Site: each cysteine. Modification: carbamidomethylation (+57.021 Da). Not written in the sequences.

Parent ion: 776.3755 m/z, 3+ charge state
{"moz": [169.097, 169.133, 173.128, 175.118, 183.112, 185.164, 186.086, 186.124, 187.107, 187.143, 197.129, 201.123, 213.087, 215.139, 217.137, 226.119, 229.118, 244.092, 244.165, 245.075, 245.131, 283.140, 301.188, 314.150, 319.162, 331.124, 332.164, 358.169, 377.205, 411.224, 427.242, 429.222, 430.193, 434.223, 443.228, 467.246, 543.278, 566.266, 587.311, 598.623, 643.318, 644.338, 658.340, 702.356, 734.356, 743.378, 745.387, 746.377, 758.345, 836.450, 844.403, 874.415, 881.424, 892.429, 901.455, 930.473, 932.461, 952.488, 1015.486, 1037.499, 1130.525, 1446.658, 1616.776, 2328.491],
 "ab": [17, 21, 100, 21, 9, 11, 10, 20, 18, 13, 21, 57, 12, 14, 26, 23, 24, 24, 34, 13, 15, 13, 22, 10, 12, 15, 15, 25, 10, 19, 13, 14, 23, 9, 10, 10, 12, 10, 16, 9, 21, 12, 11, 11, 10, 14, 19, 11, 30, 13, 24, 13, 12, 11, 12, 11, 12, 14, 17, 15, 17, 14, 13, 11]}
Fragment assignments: 217.137 is a2, 244.165 is y2, 245.131 is b2, 314.150 is b3-H2O, 332.164 is b3, 427.242 is b4-H2O, 587.311 is y7, 644.338 is y8, 745.387 is y9, 874.415 is y10, 1037.499 is y11
Putative peptide: MLSIVPLM[Oxidation]AGGGM[Oxidation]YETGAGGSAPK
How sure: very likely
Also possible: n/a
Modifications: oxidation on M8 and oxidation on M13
Elemental formula: C99H163N25O33S3
Error: +1.7 ppm
Explained intensity: 17%
Taxon: Cupriavidus metallidurans
Precursor neutral mass: 2326.105 Da

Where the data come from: Source organism: Cupriavidus metallidurans CH34. Sample conditions: medium: Tris-buffered mineral salt medium with sodium gluconate. Proteins were proteolysed with trypsin. Spectra were acquired by HCD fragmentation; the instrument was Orbitrap Exploris 480.